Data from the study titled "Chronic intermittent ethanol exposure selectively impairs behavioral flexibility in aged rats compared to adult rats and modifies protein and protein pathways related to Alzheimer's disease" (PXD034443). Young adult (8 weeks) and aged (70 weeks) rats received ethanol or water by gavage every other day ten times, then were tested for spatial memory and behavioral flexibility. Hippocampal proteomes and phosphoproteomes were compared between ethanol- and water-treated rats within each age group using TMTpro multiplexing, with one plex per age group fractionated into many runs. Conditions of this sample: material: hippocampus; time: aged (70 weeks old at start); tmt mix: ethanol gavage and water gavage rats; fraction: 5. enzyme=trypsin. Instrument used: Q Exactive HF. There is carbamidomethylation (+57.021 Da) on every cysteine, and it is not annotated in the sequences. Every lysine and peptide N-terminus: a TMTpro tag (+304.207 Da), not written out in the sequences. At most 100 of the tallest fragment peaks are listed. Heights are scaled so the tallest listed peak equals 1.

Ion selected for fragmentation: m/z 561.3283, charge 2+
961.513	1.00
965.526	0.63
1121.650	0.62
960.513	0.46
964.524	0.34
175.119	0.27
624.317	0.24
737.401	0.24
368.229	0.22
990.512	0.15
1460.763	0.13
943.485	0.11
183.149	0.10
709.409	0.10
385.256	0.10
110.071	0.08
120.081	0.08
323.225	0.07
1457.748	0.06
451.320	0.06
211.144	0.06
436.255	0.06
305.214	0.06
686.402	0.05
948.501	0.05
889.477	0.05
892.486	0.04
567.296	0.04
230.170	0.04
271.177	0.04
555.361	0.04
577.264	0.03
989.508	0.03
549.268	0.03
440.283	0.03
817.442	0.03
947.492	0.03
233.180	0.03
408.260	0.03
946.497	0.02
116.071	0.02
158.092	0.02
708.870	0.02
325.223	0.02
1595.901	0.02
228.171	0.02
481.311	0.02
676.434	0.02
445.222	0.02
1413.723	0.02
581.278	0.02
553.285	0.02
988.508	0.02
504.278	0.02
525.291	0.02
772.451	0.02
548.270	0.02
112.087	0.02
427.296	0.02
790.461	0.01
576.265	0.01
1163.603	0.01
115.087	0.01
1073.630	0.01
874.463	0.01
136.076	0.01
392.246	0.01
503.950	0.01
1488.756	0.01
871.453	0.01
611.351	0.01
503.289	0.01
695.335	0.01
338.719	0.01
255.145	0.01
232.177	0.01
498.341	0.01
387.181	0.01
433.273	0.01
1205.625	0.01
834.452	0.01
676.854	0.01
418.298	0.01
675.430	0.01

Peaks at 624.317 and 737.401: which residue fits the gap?
With a residue mass of 113.084, leucine or isoleucine (L/I) matches the gap of 113.084.

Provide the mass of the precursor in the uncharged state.
1120.642 Da [(m/z − 1.00728) × 2].

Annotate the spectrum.
112.087 is immonium R-NH3, 158.092 is y1-NH3, 175.119 is y1, 271.177 is y2-NH3, 305.214 is whole tag, 368.229 is y3-NH3, 385.256 is y3, 408.260 is a1, 436.255 is b1, 481.311 is y4-NH3, 498.341 is y4, 555.361 is y5, 567.296 is b2, 624.317 is b3, 686.402 is y6, 709.409 is a4, 737.401 is b4, 834.452 is b5, 1121.650 is prec

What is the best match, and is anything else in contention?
{"MMGIPIR": "high, 99%"}

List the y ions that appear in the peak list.
y1, y3, y4, y5 and y6.